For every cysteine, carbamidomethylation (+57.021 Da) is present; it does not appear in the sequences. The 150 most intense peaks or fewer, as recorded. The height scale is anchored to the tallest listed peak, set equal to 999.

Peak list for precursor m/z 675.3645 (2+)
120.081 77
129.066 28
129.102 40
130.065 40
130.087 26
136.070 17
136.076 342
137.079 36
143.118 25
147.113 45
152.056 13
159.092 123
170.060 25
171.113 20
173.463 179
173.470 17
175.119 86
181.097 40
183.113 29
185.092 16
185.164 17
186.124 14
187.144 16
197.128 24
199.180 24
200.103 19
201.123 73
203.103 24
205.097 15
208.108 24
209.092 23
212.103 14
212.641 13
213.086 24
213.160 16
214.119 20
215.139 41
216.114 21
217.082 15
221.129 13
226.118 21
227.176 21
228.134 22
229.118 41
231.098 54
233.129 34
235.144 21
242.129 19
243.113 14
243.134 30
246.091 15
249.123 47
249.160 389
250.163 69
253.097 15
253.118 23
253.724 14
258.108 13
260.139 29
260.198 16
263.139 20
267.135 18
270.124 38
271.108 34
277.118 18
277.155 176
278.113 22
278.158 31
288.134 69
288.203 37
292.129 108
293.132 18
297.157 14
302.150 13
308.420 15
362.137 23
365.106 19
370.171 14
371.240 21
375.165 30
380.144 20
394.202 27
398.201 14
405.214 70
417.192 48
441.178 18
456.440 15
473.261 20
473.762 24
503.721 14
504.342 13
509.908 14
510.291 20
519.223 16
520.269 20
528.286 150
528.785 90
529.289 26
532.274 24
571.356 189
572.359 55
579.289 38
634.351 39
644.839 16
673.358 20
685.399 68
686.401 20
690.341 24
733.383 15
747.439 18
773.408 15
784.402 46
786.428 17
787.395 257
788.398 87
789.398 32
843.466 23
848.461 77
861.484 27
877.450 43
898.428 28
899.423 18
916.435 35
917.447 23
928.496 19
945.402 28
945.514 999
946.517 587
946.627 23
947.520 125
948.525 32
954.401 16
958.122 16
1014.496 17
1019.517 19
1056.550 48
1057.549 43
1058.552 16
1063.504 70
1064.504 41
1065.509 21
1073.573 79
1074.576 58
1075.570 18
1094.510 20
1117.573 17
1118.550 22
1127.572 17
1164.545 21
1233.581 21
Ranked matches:
#1 LYQPYNPSVLR | 99%
Modifications: none
Elemental formula: C63H96N16O17
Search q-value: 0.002
Neutral mass: 1348.714 Da
Peptide ends: one end was not made by the enzyme
Explained peaks: 175.12 y1, 288.20 y2, 571.36 y5, 685.40 y6, 848.46 y7, 945.51 y8, 473.26 y8(2+), 1073.57 y9, 277.16 b2, 405.21 b3, 928.50 y8-NH3, 1056.55 y9-NH3, 528.29 y9-H2O(2+), 249.16 a2, 185.09 PS internal, 185.16 VL-CO internal, 212.10 NP internal, 213.16 VL internal, 226.12 QP internal, 278.11 YN internal, 292.13 YQ internal, 375.17 PYN internal, 398.20 NPSV internal, 136.08 imm. Y, 137.08 imm. Y+i, 250.16 a2+i, 278.16 b2+i, 293.13 YQ internal+i, 528.79 y9-H2O(2+)+i, 529.29 y9-H2O(2+)+2i, 572.36 y5+i, 686.40 y6+i, 946.52 y8+i, 947.52 y8+2i, 948.53 y8+3i, 1057.55 y9-NH3+i, 1058.55 y9-NH3+2i, 1074.58 y9+i, 1075.57 y9+2i

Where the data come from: Proteins were cut into peptides with trypsin. Spectra were acquired by HCD fragmentation; the instrument was Orbitrap Fusion.